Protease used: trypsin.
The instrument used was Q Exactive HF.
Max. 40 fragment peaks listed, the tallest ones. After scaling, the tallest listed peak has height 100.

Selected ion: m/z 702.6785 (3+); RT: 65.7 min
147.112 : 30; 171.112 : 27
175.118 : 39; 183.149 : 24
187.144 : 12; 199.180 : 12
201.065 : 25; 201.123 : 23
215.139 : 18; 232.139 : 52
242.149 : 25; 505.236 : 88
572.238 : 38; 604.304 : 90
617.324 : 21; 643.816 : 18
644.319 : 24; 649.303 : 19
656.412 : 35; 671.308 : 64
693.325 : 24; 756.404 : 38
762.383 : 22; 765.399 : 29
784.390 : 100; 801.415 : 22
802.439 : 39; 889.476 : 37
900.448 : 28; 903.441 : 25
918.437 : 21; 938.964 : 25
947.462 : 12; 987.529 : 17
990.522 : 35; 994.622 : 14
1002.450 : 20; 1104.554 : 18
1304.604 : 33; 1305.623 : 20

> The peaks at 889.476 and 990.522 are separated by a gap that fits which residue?
The gap is 101.046, which matches threonine (T), residue mass 101.048.

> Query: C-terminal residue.
Arginine (R).

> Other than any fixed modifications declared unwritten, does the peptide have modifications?
Yes, this peptide carries dioxidation on W8.

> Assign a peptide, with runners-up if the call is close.
1. DRNGEVLW(diox)NTSVVVGTDGR: fairly confident, 90%

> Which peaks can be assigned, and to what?
175.118 y1, 232.139 y2, 505.236 y5, 604.304 y6, 802.439 y8, 889.476 y9, 990.522 y10, 1104.554 y11, 572.238 b5, 671.308 b6, 784.390 b7, 1002.450 b8, 1304.604 b11, 1305.623 y12-NH3, 693.325 b12-H2O++

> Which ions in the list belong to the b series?
b5, b6, b7, b8 and b11.

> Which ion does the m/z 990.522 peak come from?
m/z 990.522, ion y10, the last 10 residues (TSVVVGTDGR), charge 1+.

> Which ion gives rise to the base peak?
That's b7 at m/z 784.390, in other words the first 7 residues (DRNGEVL), charge 1+.

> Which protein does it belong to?
Beta-ureidopropionase (100114526, A0A7M7G229), residues 175 to 193.